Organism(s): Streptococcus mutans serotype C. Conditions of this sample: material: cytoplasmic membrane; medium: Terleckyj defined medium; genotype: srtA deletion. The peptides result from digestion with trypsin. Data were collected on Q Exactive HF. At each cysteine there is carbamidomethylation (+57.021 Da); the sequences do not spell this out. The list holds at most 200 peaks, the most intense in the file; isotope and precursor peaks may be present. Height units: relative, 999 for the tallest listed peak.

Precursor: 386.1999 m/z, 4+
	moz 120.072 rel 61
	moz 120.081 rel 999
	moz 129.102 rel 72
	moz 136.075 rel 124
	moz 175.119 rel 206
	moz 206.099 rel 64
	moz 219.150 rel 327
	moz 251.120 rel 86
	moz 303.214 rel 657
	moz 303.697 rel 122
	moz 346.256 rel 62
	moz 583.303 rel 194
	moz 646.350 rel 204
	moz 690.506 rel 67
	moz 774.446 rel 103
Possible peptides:
1. MFVDFQKEVDKR | probable, 90%
PTMs: none | Chemical formula: C69H108N18O20S | Error: -0.2 ppm | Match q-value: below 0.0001 | Source protein: Dipeptidase PepV (pepV, A0AAX1K3M4) | Position in protein: 1-12 | Organism: Streptococcus mutans | Residues whose order the peaks leave open: M1-Q6, E8-D10
Fragment annotation:
y1: 175.12
y2: 303.21
y5: 646.35
y6: 774.45
a2: 251.12
imm F: 120.08